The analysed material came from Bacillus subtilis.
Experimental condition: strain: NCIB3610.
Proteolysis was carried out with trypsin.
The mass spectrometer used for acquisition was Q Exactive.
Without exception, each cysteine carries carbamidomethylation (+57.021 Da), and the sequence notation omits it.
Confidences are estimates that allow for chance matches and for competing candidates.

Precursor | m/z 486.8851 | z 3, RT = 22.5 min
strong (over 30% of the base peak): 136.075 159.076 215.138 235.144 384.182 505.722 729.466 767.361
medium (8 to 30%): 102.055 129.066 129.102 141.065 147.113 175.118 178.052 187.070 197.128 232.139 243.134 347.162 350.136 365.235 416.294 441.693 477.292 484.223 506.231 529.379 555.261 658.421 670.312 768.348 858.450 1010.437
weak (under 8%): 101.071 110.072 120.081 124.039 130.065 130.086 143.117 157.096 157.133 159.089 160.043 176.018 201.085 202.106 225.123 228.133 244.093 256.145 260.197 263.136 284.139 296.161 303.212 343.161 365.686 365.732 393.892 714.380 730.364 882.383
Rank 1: GEYVGADPWHDGR
Reliability: 0.99
Runners-up: n/a
Calculated monoisotopic mass: 1457.6324 Da; Error: +0.7 ppm; Share of listed intensity explained: 63%; Backbone bonds with an ion: 11 of 12; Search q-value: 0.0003; From protein: Cytochrome c oxidase subunit 1 (ctaD, P24010); Organism: Bacillus subtilis; Observed mass: 1457.633 Da; Residues the ladder does not order: G1-E2
Peaks accounted for: 136.075 imm Y, 384.182 y6++, 767.361 y6+, 505.722 y9++, 235.144 YV-CO internal, 159.076 a2+, 232.139 y2+, 187.070 b2+, 129.102 VG-CO internal, 484.223 y4+, 350.136 b3+, 506.231 b5+, 175.118 y1+, 102.055 imm E, 555.261 y10++, 129.066 GA internal, 670.312 y5+, 441.693 y7++, 347.162 y3+, 1010.437 y9+, 244.093 GAD internal, 101.071 GA-CO internal, 263.136 YV internal, 284.139 PW internal, 157.096 VG internal, 228.133 VGA internal, 343.161 VGAD internal, 110.072 imm H, 159.089 imm W, 256.145 PW-CO internal, 882.383 y7+